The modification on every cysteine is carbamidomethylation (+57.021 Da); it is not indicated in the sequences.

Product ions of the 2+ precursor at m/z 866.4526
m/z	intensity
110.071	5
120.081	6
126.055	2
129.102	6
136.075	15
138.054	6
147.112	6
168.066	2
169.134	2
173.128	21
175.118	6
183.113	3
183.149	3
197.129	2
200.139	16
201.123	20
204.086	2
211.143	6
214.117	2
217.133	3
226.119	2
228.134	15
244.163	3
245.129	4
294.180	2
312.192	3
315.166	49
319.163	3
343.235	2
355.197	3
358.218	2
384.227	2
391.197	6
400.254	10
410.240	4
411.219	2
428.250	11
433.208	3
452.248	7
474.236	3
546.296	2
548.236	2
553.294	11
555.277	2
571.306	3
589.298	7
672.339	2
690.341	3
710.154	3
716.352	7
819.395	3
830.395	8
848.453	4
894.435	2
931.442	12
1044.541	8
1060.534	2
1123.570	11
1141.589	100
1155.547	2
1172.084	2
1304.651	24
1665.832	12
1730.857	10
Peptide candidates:
  TVNLYPLTNYTFGTK (confidence 99%)
Chemical formula: C81H122N18O24; Calculated mass: 1730.8879 Da; Share of listed intensity explained: 79%; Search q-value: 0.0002; Stretches of unproven order: T1-V2, F12-T14
Annotated peaks:
147.112,y1
452.248,y4
553.294,y5
716.352,y6
830.395,y7
931.442,y8
1044.541,y9
1141.589,y10
571.306,y10(2+)
1304.651,y11
201.123,b2
315.166,b3
428.250,b4
129.102,y1-H2O
1123.570,y10-H2O
183.113,b2-H2O
410.240,b4-H2O
411.219,b4-NH3
173.128,a2
400.254,a4
183.149,internal PL-CO
200.139,internal NL-CO
211.143,internal PL
214.117,internal VN
228.134,internal NL
294.180,internal PLT-H2O
312.192,internal PLT
391.197,internal NLY
589.298,internal PLTNY
690.341,internal PLTNYT
120.081,imm F
136.075,imm Y

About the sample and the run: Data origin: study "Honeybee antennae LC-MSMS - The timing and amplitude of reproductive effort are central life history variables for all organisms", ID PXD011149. The sample analysed here came from Apis mellifera. The enzyme used for digestion was trypsin. The measurements were made on Q Exactive.